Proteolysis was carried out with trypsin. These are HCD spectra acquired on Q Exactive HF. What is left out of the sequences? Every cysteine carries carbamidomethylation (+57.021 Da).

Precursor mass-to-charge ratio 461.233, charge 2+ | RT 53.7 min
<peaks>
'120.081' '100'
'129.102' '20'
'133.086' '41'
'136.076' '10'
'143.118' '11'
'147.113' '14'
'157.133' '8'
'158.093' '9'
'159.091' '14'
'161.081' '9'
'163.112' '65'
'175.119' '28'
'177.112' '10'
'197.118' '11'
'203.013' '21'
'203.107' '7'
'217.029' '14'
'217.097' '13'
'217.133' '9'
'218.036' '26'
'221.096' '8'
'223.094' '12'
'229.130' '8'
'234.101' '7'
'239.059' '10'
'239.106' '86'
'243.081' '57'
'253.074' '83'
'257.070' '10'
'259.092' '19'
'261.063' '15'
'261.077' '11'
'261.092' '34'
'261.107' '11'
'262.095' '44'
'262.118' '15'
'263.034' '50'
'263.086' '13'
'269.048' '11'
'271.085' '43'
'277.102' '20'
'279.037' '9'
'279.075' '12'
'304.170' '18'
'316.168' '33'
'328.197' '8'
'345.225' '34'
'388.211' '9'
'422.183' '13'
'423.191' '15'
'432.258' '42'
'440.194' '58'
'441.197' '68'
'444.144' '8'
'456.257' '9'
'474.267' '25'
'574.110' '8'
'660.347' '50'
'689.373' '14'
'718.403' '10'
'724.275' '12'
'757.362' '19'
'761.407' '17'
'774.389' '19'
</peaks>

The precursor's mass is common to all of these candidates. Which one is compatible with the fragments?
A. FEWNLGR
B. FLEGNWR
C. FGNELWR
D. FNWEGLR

Best fit: D
Ion matches (b and y): 3 for A, 2 for B, 2 for C and 6 for D.

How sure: secure, 99%
Peak identities: 175.119 -> y1 | 345.225 -> y3 | 474.267 -> y4 | 660.347 -> y5 | 774.389 -> y6 | 262.118 -> b2 | 158.093 -> y1-NH3 | 328.197 -> y3-NH3 | 456.257 -> y4-H2O | 757.362 -> y6-NH3 | 120.081 -> immonium F | 159.091 -> immonium W